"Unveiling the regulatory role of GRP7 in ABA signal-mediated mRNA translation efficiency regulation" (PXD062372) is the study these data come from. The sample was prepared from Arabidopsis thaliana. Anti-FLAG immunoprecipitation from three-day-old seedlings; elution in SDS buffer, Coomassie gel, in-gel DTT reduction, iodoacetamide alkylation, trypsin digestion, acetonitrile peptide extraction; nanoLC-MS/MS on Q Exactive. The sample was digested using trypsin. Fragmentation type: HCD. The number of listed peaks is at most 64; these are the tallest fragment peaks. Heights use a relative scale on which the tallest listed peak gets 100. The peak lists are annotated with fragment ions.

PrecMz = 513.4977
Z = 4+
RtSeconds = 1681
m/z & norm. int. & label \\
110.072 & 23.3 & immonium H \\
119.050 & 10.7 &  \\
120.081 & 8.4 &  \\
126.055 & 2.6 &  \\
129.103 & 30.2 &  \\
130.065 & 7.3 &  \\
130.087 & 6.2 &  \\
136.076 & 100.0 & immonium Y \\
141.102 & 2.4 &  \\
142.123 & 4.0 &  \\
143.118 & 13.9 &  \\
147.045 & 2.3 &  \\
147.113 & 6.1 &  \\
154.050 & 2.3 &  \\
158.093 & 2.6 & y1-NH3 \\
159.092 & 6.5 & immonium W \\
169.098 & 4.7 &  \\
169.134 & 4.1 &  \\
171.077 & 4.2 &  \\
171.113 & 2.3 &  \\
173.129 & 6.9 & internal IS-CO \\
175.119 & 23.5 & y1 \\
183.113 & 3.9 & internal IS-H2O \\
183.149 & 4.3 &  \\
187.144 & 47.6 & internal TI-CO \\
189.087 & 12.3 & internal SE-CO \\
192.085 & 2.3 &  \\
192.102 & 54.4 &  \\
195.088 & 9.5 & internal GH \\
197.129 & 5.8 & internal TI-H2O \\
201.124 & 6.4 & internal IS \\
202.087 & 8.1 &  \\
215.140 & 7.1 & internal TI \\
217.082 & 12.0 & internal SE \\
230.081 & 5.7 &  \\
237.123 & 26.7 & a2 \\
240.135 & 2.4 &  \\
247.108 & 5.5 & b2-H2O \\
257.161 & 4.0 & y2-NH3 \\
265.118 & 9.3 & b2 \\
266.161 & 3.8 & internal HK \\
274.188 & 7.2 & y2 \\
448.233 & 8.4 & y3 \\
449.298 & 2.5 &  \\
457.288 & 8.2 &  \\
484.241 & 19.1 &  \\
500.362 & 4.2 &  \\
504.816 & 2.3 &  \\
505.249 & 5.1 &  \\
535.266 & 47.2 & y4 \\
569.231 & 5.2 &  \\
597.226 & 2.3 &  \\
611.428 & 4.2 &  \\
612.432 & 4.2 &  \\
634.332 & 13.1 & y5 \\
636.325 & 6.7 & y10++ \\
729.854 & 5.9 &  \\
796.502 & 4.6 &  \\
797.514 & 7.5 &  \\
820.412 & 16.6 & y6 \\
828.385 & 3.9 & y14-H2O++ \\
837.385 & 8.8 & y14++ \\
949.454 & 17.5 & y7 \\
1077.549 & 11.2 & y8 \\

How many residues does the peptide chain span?
The peptide has 17 residues.

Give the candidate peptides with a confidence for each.
YTISEADGHKEWVSC[Propionamide]VR
Conf.: very likely

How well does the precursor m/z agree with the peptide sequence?
Calculation gives m/z 513.4967, hence an error of +1.9 ppm.

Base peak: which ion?
The ion observed at m/z 136.076 is immonium Y. It represents the immonium ion of tyrosine.

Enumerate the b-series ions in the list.
b2.

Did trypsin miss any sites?
After K10; 1 in total.